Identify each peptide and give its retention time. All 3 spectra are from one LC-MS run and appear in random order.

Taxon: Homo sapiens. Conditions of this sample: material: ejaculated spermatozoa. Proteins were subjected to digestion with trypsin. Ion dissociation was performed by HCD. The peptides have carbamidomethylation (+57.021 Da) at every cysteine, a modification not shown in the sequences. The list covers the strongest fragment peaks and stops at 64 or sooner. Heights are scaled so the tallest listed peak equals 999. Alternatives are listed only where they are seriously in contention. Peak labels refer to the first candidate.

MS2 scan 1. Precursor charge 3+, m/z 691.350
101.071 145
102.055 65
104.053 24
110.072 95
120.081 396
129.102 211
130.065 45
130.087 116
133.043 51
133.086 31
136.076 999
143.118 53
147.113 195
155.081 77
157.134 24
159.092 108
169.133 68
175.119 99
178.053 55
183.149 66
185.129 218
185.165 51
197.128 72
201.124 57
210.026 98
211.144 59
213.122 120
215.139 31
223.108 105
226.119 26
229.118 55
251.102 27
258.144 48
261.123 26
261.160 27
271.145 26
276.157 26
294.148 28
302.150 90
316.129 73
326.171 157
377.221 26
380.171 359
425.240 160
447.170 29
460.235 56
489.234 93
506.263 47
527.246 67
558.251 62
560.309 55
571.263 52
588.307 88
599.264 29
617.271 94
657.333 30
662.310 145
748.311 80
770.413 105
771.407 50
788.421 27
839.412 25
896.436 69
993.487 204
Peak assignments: 147.113 [y(1)] | 377.221 [y(3)] | 506.263 [y(4)] | 839.412 [y(6)] | 896.436 [y(7)] | 993.487 [y(8)] | 261.123 [b(2)] | 489.234 [b(4)] | 588.307 [b(5)] | 788.421 [b(7)] | 129.102 [y(1)-H2O] | 130.087 [y(1)-NH3] | 770.413 [b(7)-H2O] | 560.309 [a(5)] | 155.081 [int(PG)] | 169.133 [int(PV-CO)] | 197.128 [int(PV)] | 201.124 [int(IS)] | 223.108 [int(SY-CO)] | 226.119 [int(QP)] | 229.118 [int(VE)] | 251.102 [int(SY)] | 302.150 [int(PGF)] | 316.129 [int(WE)] | 326.171 [int(PVE)] | 425.240 [int(PVEV)] | 447.170 [int(WEM)] | 617.271 [int(PGFWE)] | 748.311 [int(PGFWEM)] | 101.071 [imm Q] | 102.055 [imm E] | 104.053 [imm M] | 120.081 [imm F] | 136.076 [imm Y] | 159.092 [imm W]
Candidates:
1) YPVEVISYQPGFWEMVK: 0.90
Eluted at 57.5 min

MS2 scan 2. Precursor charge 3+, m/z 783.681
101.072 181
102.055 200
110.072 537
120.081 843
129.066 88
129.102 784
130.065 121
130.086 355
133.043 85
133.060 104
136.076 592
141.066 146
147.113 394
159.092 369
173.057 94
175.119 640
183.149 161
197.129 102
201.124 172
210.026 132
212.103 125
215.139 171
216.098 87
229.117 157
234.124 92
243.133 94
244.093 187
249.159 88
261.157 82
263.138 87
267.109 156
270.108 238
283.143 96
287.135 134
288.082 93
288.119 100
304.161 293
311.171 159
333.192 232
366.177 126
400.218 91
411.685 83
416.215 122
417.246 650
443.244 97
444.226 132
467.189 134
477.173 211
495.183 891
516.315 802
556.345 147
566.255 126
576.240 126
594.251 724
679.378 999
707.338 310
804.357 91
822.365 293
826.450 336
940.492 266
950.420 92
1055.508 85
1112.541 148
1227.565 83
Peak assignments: 175.119 [y(1)] | 304.161 [y(2)] | 417.246 [y(3)] | 516.315 [y(4)] | 679.378 [y(5)] | 826.450 [y(6)] | 940.492 [y(7)] | 1055.508 [y(8)] | 1112.541 [y(9)] | 1227.565 [y(10)] | 495.183 [b(4)] | 594.251 [b(5)] | 707.338 [b(6)] | 822.365 [b(7)] | 411.685 [b(7)^2] | 950.420 [b(8)] | 287.135 [y(2)-NH3] | 400.218 [y(3)-NH3] | 477.173 [b(4)-H2O] | 576.240 [b(5)-H2O] | 804.357 [b(7)-H2O] | 467.189 [a(4)] | 566.255 [a(5)] | 173.057 [int(GD)] | 201.124 [int(ID-CO)] | 215.139 [int(IE-CO)] | 216.098 [int(DQ-CO)] | 229.117 [int(ID)] | 243.133 [int(IE)] | 244.093 [int(DQ)] | 263.138 [int(YV)] | 267.109 [int(EH)] | 288.082 [int(GDD)] | 366.177 [int(EHV)] | 101.072 [imm Q] | 102.055 [imm E] | 110.072 [imm H] | 120.081 [imm F] | 136.076 [imm Y]
Candidates:
1) (+42.01)-ADEHVIDQGDDGDNFYVIER: 0.99
Eluted at 40.1 min

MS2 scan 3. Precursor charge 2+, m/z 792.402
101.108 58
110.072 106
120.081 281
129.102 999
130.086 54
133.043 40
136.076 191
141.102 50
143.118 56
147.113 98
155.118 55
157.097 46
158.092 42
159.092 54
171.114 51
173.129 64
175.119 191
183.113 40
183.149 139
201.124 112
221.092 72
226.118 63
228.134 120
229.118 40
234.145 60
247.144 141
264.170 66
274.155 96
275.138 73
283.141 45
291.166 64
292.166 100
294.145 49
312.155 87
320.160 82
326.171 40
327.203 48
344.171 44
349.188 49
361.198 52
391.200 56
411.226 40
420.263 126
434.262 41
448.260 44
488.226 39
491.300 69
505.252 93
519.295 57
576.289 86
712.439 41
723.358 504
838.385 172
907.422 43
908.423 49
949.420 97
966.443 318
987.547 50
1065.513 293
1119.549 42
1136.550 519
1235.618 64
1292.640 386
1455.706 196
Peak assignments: 175.119 [y(1)] | 361.198 [y(2)] | 505.252 [y(4)] | 576.289 [y(5)] | 723.358 [y(6)] | 838.385 [y(7)] | 966.443 [y(8)] | 1065.513 [y(9)] | 1136.550 [y(10)] | 1235.618 [y(11)] | 1292.640 [y(12)] | 1455.706 [y(13)] | 292.166 [b(2)] | 349.188 [b(3)] | 448.260 [b(4)] | 519.295 [b(5)] | 158.092 [y(1)-NH3] | 344.171 [y(2)-NH3] | 488.226 [y(4)-NH3] | 949.420 [y(8)-NH3] | 274.155 [b(2)-H2O] | 275.138 [b(2)-NH3] | 1119.549 [b(11)-NH3] | 101.108 [a(1)] | 264.170 [a(2)] | 420.263 [a(4)] | 491.300 [a(5)] | 129.102 [int(GV-CO)] | 143.118 [int(VA-CO)] | 157.097 [int(GV)] | 171.114 [int(VA)] | 221.092 [int(YG)] | 228.134 [int(VQ)] | 320.160 [int(YGV)] | 327.203 [int(GVAV)] | 391.200 [int(YGVA)] | 120.081 [imm F] | 136.076 [imm Y] | 159.092 [imm W]
Candidates:
1) KYGVAVQDFAGSWR: 0.99
Eluted at 37.2 min